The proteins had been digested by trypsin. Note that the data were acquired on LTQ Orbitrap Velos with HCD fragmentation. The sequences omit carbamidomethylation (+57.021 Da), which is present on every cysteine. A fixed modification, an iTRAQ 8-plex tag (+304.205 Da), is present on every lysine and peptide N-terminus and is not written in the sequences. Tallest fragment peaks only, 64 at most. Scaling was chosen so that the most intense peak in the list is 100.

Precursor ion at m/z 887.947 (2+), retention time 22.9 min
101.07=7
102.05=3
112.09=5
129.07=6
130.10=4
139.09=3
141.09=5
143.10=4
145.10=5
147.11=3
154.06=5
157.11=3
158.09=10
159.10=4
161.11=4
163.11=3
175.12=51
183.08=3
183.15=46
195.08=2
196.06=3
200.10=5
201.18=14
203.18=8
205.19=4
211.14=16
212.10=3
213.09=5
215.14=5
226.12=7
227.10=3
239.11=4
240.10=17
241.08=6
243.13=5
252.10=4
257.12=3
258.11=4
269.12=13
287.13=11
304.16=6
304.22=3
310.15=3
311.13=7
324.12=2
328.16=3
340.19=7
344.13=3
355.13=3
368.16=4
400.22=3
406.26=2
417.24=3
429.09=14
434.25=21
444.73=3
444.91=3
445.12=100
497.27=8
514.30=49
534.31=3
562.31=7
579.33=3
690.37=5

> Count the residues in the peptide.
Residue count: 12.

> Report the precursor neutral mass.
From (m/z − 1.00728) × 2 we get 1773.879 Da.

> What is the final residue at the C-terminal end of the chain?
It is arginine (R).

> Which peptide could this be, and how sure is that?
EQQAQQEDPIER
Probability: 0.99
Could also be: none in contention

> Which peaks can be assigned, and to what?
175.12,y1
304.16,y2
417.24,y3
514.30,y4
434.25,b1
562.31,b2
690.37,b3
157.11,y1-H2O
158.09,y1-NH3
287.13,y2-NH3
400.22,y3-NH3
497.27,y4-NH3
406.26,a1
534.31,a2
328.16,int. QQA
340.19,int. PIE
101.07,imm Q
102.05,imm E
112.09,imm R-NH3

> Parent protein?
RAB GTPase activating protein 1 (Rabgap1, D3ZX42, Rattus norvegicus), residues 822 to 833.

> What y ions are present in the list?
y1, y2, y3 and y4.

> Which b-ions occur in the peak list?
b1, b2 and b3.